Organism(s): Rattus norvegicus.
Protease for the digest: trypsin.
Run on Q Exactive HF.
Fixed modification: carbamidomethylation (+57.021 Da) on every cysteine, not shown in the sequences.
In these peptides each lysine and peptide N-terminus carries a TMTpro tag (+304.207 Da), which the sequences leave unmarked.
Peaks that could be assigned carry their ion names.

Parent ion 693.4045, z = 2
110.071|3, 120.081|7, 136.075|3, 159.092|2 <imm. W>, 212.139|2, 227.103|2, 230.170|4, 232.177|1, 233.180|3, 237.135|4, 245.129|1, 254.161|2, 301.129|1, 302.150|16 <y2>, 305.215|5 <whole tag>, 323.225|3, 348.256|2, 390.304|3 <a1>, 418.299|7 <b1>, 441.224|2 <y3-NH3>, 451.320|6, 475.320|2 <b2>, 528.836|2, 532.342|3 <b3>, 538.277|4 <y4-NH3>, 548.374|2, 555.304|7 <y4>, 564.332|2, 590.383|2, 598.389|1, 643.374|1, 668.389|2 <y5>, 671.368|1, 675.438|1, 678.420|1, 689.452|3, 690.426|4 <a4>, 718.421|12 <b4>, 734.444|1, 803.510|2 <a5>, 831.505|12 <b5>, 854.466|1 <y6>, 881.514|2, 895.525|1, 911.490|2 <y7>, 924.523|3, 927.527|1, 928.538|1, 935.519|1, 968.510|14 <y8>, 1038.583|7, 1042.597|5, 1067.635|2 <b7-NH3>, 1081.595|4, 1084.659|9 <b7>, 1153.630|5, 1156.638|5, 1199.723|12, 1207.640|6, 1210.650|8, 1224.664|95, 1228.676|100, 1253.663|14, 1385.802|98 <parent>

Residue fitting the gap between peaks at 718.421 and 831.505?
Subtraction gives 113.084, which matches the residue mass of leucine or isoleucine (L/I) (113.084).

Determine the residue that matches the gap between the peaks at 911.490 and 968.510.
Gap of 57.020 observed, consistent with residue mass 57.021 for glycine (G).

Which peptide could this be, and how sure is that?
LGGWLPRPW (high, 99%)

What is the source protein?
Uncharacterized protein C6orf47 homolog (G4, Q6MG51), residues 6 to 14.

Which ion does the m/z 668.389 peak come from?
The peak at m/z 668.389 is assigned to y5, which represents the last 5 residues (LPRPW), charge 1+.

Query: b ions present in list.
b1, b2, b3, b4, b5 and b7.